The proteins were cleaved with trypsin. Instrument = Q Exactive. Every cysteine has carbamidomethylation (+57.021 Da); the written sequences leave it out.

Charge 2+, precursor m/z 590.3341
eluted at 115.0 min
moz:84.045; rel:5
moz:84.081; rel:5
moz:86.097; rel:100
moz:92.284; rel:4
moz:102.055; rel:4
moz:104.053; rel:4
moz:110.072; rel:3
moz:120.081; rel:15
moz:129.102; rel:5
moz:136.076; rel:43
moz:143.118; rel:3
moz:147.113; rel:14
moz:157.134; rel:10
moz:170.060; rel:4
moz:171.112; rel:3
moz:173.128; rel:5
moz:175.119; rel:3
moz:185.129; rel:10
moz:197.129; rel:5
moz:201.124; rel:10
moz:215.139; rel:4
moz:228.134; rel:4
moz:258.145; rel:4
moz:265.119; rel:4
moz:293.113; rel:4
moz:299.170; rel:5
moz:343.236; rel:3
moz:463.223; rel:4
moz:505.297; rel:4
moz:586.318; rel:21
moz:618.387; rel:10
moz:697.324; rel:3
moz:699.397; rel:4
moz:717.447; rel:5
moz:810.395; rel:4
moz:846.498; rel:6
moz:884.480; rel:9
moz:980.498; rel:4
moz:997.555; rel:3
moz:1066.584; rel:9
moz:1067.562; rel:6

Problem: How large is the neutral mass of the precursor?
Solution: Evaluating 2 × (m/z − 1.00728) gives 1178.654 Da.

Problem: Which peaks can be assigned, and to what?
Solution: 147.113: y1 +K, 505.297: y5, 618.387: y6 +L, 717.447: y7 +V, 846.498: y8 +E, 1066.584: y10 +GY, 171.112: b2 +LG, 463.223: b4 +YE, 129.102: y1-18, 143.118: a2, 173.128: LS-28 internal, 201.124: LS internal, 265.119: YE-28 internal, 293.113: YE internal, 84.045: imm E-18, 84.081: imm K-17, 86.097: imm L/I, 102.055: imm E, 136.076: imm Y

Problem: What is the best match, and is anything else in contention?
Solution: LGYEVLSTAVK [0.99]

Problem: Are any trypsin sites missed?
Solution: None present.